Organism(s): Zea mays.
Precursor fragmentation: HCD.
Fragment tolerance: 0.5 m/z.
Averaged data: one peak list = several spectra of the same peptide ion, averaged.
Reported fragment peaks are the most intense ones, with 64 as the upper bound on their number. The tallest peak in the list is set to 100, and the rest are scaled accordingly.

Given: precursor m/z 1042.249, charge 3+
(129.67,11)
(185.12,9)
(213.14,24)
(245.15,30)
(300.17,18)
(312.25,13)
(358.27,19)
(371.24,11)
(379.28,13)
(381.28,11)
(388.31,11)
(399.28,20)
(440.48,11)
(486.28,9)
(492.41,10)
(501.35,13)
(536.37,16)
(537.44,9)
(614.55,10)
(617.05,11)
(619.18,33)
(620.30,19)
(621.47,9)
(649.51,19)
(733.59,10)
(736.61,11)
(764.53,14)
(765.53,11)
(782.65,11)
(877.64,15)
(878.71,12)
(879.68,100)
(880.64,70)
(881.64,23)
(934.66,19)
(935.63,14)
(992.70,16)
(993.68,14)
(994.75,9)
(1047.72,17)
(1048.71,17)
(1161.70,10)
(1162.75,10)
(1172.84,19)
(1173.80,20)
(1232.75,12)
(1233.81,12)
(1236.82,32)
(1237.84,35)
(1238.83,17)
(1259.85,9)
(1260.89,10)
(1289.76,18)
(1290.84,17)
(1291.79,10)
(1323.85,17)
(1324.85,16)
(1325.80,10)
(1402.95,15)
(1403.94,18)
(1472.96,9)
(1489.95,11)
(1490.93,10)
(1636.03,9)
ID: ITALHIDLGIN(+0.98)AGISPDVSPM(+15.99)LPPAIIGALK - 0.98
Calculated monoisotopic mass: 3123.7254 Da
Explained intensity: 48%
Labelled peaks:
* 381.28 = b4-H2O
* 388.31 = y4
* 399.28 = b4
* 440.48 = y9++
* 501.35 = y5
* 536.37 = b5
* 614.55 = y6
* 619.18 = y12++
* 649.51 = b6
* 764.53 = b7
* 782.65 = y8
* 877.64 = b8
* 879.68 = y9
* 880.64 = y9 M+1
* 934.66 = b9
* 935.63 = b9 M+1
* 992.70 = y10
* 1047.72 = b10
* 1162.75 = b11
* 1236.82 = y12
* 1323.85 = y13
* 1324.85 = y13 M+1
* 1403.94 = b14
* 1489.95 = b30++